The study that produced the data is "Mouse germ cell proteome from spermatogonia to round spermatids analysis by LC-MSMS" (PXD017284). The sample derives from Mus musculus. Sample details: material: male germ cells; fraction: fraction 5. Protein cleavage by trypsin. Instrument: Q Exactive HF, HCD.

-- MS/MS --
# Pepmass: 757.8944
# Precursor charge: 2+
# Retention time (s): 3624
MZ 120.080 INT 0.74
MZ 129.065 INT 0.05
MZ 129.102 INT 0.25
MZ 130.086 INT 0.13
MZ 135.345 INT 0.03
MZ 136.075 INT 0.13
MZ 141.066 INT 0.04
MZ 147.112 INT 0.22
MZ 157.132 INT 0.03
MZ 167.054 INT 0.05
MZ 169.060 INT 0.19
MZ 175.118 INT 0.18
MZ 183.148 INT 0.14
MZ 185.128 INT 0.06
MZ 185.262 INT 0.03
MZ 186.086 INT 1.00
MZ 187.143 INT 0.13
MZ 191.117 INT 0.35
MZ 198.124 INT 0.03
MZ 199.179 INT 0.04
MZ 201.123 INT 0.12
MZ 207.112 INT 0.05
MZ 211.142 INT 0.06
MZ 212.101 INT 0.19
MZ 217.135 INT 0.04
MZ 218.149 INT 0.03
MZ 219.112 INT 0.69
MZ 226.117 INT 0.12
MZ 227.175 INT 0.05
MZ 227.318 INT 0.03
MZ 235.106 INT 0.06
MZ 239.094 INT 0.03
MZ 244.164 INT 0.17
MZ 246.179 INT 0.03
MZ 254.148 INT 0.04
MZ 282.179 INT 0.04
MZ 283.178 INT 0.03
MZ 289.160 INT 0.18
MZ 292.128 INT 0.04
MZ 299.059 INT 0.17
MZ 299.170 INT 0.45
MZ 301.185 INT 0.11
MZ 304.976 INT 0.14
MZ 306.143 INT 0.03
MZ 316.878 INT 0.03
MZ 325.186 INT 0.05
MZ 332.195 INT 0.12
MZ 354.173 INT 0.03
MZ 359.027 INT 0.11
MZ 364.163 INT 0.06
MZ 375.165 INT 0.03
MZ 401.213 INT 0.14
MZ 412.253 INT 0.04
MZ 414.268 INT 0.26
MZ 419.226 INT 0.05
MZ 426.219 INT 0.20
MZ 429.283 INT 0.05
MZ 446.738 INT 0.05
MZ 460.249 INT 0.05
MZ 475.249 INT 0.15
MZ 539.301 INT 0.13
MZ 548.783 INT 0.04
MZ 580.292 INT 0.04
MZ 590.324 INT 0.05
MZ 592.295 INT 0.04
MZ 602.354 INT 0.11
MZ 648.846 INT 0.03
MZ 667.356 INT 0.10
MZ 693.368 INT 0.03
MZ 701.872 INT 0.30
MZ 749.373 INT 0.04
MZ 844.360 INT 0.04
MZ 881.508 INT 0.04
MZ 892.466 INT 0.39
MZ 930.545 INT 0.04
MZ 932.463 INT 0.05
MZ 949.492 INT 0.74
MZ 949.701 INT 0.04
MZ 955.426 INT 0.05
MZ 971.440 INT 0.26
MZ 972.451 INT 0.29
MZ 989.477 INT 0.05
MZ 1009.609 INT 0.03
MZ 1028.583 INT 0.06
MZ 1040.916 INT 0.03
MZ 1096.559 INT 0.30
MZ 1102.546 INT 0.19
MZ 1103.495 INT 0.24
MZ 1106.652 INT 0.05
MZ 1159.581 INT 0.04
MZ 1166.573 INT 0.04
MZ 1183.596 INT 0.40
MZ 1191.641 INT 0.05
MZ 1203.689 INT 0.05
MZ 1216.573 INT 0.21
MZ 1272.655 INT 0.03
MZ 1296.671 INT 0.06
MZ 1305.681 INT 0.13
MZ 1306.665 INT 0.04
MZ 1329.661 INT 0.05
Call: FALSFGPQQLHNR
Certainty: almost certain
Mods: none
Calculated mass: 1513.7790 Da
Precursor error: -3.1 ppm
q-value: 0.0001
Source protein: Cohesin subunit SA-3 (Stag3, O70576)
Position in protein: 978-990
Precursor neutral mass: 1513.774 Da
Fragment annotation: 949.492 y8, 120.080 immonium F, 219.112 b2, 1183.596 y10, 892.466 y7, 191.117 a2, 1096.559 y9, 426.219 y3, 289.160 y2, 175.118 y1, 475.249 y8++, 401.213 b4-H2O, 539.301 y4, 332.195 b3, 667.356 y5, 1296.671 y11, 419.226 b4, 446.738 y7++, 932.463 y8-NH3, 548.783 y9++, 1166.573 y10-NH3, 292.128 int. SFG, 749.373 precursor-NH3++, 592.295 y10++, 354.173 int. PQQ, 648.846 y11++